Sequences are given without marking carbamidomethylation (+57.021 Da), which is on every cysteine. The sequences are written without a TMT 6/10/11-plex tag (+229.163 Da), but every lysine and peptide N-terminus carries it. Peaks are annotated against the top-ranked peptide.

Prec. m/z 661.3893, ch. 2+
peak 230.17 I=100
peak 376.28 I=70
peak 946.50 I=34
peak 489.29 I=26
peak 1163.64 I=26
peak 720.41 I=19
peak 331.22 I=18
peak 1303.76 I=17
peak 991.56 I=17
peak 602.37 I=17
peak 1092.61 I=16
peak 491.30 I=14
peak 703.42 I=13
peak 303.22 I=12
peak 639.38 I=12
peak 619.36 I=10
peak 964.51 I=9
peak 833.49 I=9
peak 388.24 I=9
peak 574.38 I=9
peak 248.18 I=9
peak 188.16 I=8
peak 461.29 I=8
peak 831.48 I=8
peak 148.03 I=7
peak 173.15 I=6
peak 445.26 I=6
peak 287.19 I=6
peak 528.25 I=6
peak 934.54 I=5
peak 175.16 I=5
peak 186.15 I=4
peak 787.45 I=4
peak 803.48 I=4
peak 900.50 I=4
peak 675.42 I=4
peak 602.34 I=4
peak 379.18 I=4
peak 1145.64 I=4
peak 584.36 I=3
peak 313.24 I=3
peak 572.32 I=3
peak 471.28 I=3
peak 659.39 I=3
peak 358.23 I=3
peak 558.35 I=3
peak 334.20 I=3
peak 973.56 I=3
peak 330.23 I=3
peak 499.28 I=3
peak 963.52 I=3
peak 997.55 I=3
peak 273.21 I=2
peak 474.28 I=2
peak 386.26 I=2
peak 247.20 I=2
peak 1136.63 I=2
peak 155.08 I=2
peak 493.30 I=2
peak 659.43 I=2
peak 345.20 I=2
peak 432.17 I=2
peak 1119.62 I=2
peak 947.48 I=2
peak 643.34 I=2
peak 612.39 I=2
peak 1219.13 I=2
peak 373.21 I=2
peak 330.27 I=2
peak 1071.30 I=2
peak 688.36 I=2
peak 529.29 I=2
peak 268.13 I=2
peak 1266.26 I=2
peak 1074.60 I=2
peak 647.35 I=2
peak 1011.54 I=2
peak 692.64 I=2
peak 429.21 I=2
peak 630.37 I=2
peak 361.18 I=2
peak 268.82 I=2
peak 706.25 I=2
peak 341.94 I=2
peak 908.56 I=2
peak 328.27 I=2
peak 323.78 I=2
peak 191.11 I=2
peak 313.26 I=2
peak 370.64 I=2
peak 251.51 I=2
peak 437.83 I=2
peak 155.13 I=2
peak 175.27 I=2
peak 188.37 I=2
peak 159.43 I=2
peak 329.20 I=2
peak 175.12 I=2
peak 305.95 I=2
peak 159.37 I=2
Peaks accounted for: 376.28: y1 +K, 491.30: y2 +D, 619.36: y3 +Q, 720.41: y4 +T, 833.49: y5 +L, 934.54: y6 +T, 991.56: y7 +G, 331.22: b1 +T, 388.24: b2 +G, 489.29: b3 +T, 602.37: b4 +L, 703.42: b5 +T, 831.48: b6 +Q, 946.50: b7 +D, 474.28: y2-17, 602.34: y3-17, 973.56: y7-18, 471.28: b3-18, 584.36: b4-18, 303.22: a1, 461.29: a3, 574.38: a4, 675.42: a5, 803.48: a6, 373.21: int(GTLT), 230.17: whole tag
Plausible peptides:
1. TGTLTQDK (prob. 0.99)
PTMs: only the fixed ones
Calculated monoisotopic mass: 1320.7655 Da
Mass error: -1.1 ppm
Share of listed intensity explained: 61%
Bond coverage: 7 of 7
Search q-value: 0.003
Measured neutral mass: 1320.764 Da

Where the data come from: Digest: trypsin. Tandem mass spectra were obtained on Orbitrap Fusion Lumos.